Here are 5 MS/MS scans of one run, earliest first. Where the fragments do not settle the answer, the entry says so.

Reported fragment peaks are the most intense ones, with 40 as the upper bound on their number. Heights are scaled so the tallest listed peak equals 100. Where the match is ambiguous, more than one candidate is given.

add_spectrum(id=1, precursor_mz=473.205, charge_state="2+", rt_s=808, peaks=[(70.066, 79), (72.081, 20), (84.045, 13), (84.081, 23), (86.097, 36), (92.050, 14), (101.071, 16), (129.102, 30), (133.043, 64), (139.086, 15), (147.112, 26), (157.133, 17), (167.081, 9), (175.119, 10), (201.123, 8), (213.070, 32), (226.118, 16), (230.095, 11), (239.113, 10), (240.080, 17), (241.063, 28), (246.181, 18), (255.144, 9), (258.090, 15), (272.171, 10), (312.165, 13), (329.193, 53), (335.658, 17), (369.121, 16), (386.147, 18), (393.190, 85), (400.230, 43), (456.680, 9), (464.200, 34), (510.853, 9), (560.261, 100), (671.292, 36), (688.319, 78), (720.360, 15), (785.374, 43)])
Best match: C(+57.02)PQC(+57.02)AGPR
Assignment confidence: firm, 99%
Molecular formula: C36H60N14O12S2; Matched intensity: 70%; Observed mass: 944.395 Da
Peak labels:
- y1 +R, 175.119
- y2 +P, 272.171
- y3 +G, 329.193
- y4 +A, 400.230
- y5 +C(+57.02), 560.261
- y6 +Q, 688.319
- y7 +P, 785.374
- y7 2+, 393.190
- b2 +C(+57.02)P, 258.090
- b3 +Q, 386.147
- y2-NH3, 255.144
- y3-NH3, 312.165
- y6-NH3, 671.292
- b2-H2O, 240.080
- b3-NH3, 369.121
- a1, 133.043
- a2, 230.095
- precursor-H2O 2+, 464.200
- int. PQ, 226.118
- immonium P, 70.066
- immonium Q-NH3, 84.045
- immonium Q, 101.071

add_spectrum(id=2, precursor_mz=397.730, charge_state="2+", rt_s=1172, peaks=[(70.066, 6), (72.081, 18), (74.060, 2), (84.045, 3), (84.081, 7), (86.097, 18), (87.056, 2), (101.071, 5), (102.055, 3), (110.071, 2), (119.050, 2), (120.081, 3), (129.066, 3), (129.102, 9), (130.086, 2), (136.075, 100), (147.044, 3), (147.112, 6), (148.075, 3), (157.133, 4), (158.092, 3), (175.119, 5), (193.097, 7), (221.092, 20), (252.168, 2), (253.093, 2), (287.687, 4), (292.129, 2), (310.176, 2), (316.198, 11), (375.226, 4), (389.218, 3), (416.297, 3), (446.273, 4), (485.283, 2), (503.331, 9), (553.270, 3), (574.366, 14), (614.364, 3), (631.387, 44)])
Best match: YGASLRK
Assignment confidence: fair, 70%
Observed mass: 793.445 Da
Peak labels:
- y1 +K, 147.112
- y3 +LR, 416.297
- y4 +S, 503.331
- y4 2+, 252.168
- y5 +A, 574.366
- y5 2+, 287.687
- y6 +G, 631.387
- y6 2+, 316.198
- b2 +YG, 221.092
- b3 +A, 292.129
- y1-H2O, 129.102
- y1-NH3, 130.086
- y6-NH3, 614.364
- a2, 193.097
- precursor-NH3 2+, 389.218
- int. GA-CO, 101.071
- int. GA, 129.066
- immonium K-NH3, 84.081
- immonium L/I, 86.097
- immonium Y, 136.075

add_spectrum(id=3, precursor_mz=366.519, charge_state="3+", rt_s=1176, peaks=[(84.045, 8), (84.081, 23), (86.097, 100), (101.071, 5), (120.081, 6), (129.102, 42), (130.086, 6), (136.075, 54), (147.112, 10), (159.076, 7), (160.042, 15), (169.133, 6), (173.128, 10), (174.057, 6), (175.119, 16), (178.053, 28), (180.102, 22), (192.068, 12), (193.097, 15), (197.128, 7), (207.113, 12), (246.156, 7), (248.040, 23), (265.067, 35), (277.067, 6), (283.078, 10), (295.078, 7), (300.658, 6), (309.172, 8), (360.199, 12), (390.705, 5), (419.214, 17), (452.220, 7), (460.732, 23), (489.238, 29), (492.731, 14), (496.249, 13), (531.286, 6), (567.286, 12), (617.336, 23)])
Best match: M(+15.99)LGYKNAER
Assignment confidence: fair, 80%
Observed mass: 1096.535 Da
Peak labels:
- y1 +R, 175.119
- y4 +NAE, 489.238
- y5 +K, 617.336
- y5 2+, 309.172
- y6 2+ +Y, 390.705
- y7 2+ +G, 419.214
- y5-NH3 2+, 300.658
- b2-CH4SO, 197.128
- immonium E-H2O, 84.045
- immonium K-NH3, 84.081
- immonium L/I, 86.097
- immonium Y, 136.075

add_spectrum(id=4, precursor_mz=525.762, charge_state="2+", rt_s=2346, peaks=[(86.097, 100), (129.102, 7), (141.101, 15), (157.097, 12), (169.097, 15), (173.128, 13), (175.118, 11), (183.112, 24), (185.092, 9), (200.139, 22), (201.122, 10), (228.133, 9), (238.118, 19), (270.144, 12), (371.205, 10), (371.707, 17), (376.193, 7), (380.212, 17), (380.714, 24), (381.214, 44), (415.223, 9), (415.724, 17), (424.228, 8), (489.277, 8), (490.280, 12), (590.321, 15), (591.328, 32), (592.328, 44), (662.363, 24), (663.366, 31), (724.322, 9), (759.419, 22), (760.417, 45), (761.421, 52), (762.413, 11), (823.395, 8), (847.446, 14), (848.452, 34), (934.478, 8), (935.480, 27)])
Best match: unknown
Observed mass: 1049.509 Da

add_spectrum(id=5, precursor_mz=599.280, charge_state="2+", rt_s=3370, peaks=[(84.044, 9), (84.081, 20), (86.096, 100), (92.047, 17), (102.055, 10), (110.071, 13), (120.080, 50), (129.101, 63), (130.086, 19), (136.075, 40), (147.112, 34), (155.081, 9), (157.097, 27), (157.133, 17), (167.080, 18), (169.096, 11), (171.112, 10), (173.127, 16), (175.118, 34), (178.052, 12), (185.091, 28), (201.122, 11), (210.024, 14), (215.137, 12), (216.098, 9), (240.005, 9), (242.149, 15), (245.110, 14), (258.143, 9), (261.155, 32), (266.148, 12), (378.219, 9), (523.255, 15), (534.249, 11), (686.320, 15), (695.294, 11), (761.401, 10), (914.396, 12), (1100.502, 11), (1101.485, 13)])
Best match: PSVNNYFDNK
Assignment confidence: firm, 98%
Molecular formula: C53H76N14O18; Matched intensity: 46%; Observed mass: 1196.545 Da
Peak labels:
- y1 +K, 147.112
- y2 +N, 261.155
- y7, 914.396
- y9 +SV, 1100.502
- b2 +PS, 185.091
- y1-H2O, 129.101
- y1-NH3, 130.086
- b2-H2O, 167.080
- b3-H2O, 266.148
- a2, 157.097
- immonium K-NH3, 84.081
- immonium F, 120.080
- immonium Y, 136.075

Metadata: Sample details: organism: bacterioplankton community (unclassified bacteria); material: seawater, 0.2-3 µm filter fraction (free-living bacteria); setting: coastal North Sea, 1 m depth, spring phytoplankton bloom; time: sampling day 7; time of day: 9 pm (late); fraction: gel slice 19. The proteins had been digested by trypsin. The instrument in this experiment was Q Exactive; ions were fragmented by HCD.